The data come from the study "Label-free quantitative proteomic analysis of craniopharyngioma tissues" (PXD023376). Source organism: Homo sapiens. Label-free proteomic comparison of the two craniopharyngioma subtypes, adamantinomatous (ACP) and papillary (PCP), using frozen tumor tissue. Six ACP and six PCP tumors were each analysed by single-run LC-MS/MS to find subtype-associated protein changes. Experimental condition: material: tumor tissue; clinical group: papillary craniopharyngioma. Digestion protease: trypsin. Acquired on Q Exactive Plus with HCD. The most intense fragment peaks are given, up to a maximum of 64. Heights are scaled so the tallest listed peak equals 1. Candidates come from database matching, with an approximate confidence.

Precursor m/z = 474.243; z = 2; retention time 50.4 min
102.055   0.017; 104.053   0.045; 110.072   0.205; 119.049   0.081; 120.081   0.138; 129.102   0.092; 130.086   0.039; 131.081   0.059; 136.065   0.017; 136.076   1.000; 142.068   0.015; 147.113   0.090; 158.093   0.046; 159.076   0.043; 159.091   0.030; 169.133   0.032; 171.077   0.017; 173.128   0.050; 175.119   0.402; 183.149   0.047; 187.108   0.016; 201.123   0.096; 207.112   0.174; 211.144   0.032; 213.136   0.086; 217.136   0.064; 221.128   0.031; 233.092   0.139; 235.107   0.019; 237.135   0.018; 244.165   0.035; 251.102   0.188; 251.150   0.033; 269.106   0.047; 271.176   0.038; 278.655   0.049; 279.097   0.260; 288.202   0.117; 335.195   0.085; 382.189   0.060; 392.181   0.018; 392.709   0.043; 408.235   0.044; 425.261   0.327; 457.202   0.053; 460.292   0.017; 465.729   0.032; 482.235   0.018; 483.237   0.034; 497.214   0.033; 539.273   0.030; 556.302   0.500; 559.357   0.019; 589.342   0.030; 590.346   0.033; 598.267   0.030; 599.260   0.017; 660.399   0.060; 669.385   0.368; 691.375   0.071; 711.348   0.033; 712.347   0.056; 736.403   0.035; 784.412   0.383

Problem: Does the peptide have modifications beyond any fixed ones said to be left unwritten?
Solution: No, there is none to report.

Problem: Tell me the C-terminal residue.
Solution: R = arginine.

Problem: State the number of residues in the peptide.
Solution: Length: 7 residues.

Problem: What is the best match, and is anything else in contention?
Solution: YDIMHLR (confidence 99%)

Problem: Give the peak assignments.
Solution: 104.05: M immonium; 110.07: H immonium; 136.08: Y immonium; 158.09: y1-NH3; 175.12: y1; 251.10: a2; 251.15: internal-HL; 269.11: internal-MH; 271.18: y2-NH3; 278.66: y4++; 279.10: b2; 288.20: y2; 335.20: y5++; 382.19: internal-IMH; 392.18: b3; 392.71: y6++; 408.24: y3-NH3; 425.26: y3; 465.73: precursor-NH3++; 497.21: internal-DIMH; 539.27: y4-NH3; 556.30: y4; 669.39: y5; 784.41: y6

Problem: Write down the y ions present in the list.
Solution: y1, y2, y3, y4, y5 and y6.